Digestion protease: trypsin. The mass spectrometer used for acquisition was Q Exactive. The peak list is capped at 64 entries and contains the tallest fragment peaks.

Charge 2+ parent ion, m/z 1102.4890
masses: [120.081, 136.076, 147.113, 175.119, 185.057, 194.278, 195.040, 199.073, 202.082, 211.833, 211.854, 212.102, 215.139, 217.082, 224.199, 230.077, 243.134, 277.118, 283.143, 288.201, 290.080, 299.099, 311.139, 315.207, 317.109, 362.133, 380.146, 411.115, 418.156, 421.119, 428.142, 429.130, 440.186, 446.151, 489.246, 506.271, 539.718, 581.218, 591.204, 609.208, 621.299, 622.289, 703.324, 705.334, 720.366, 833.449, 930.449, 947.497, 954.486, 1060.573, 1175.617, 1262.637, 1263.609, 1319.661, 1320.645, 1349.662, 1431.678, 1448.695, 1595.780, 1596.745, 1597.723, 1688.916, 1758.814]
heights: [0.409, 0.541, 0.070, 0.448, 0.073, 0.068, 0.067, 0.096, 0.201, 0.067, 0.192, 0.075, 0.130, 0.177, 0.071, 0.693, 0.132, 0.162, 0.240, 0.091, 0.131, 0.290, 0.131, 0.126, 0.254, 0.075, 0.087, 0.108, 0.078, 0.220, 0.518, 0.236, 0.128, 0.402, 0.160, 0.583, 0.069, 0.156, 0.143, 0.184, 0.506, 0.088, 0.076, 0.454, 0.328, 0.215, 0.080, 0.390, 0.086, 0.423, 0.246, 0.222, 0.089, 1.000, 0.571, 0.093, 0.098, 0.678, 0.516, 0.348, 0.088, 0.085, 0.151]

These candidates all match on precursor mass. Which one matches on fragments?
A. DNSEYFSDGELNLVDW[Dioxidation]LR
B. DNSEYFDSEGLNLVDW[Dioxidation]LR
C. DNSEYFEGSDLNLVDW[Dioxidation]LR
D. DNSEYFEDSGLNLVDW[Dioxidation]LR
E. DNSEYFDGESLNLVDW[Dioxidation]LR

Answer C: DNSEYFEGSDLNLVDW[Dioxidation]LR.

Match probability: 90%
Peak labels:
* 120.08 = imm F
* 136.08 = imm Y
* 175.12 = y1
* 199.07 = int. SE-H2O
* 202.08 = a2
* 217.08 = int. SE
* 230.08 = b2
* 277.12 = int. FE
* 283.14 = int. YF-CO
* 288.20 = y2
* 299.10 = b3-H2O
* 311.14 = int. YF
* 317.11 = b3
* 362.13 = int. SEY-H2O
* 380.15 = int. SEY
* 418.16 = a4
* 428.14 = b4-H2O
* 429.13 = b4-NH3
* 446.15 = b4
* 489.25 = y3-NH3
* 506.27 = y3
* 581.22 = a5
* 591.20 = b5-H2O
* 609.21 = b5
* 621.30 = y4
* 720.37 = y5
* 833.45 = y6
* 947.50 = y7
* 1060.57 = y8
* 1175.62 = y9
* 1262.64 = y10
* 1319.66 = y11
* 1431.68 = y12-NH3
* 1448.70 = y12
* 1595.78 = y13
* 1758.81 = y14